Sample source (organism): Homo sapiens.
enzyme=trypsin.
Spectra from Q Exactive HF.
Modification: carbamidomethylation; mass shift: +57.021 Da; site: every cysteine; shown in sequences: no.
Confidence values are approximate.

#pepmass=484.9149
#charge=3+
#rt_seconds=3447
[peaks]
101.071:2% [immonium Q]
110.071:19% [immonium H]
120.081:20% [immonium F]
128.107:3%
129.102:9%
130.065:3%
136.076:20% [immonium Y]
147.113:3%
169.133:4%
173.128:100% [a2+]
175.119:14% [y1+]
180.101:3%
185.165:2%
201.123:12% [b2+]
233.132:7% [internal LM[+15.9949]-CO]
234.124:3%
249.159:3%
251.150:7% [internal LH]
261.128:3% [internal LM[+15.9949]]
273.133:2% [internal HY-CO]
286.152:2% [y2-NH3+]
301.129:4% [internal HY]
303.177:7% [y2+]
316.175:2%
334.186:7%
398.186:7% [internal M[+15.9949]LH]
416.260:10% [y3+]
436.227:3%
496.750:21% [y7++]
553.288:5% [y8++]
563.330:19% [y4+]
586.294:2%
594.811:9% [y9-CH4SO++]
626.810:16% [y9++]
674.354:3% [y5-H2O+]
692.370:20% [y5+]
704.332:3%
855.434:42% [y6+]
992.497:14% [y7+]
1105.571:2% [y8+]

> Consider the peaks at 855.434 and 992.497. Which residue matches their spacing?
Observed difference: 137.063. Matching residue: histidine (H). Residue mass: 137.059.

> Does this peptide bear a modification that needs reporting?
Yes. On the peptide: oxidation on M3.

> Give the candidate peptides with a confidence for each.
SLM[+15.9949]LHYEFLQR, 99%

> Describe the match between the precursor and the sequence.
The calculated m/z comes out at 484.9150, for an error of -0.2 ppm.

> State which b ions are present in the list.
b2.

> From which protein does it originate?
Complement component C8 beta chain (C8B, P07358), residues 310 to 320.

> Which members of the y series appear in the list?
y1, y2, y3, y4, y5, y6, y7, y8 and y9.